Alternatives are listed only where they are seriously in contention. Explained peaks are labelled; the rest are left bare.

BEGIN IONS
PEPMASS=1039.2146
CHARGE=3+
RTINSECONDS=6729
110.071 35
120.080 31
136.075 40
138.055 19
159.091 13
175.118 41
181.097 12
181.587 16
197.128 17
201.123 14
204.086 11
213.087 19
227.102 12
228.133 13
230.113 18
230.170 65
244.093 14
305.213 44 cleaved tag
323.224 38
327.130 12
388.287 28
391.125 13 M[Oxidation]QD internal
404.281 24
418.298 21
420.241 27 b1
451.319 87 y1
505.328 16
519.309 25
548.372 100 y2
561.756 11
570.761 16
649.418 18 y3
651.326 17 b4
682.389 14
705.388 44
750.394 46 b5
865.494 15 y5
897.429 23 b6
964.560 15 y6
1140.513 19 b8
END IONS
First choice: [TMTpro]-DSGSVM[Oxidation]QDLLTVTQNLEVSETPK[TMTpro]
Reliability: very likely, 90%
Mods: a TMTpro tag on the N-terminus, oxidation on M6 and a TMTpro tag on K23
Chemical formula: C120[13C]14H225N29[15N]4O48S
Bond coverage: 10 of 22
From protein: Melanoma-associated antigen D1 (Maged2, Q9ER67)
Protein positions: 22-44
Taxon: Mus musculus
Residues the ladder does not order: S2-S4, Q7-D8, L9-E17, S19-E20

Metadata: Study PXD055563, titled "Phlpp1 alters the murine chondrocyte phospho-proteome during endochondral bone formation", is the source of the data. Species of origin: Mus musculus. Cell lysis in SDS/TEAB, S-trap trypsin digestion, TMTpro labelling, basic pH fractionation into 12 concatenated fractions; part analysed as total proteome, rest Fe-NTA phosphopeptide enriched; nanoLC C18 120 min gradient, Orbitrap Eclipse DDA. Sample details: material: chondrocytes; extract: total protein (unenriched); fraction: 09. Protease used: trypsin.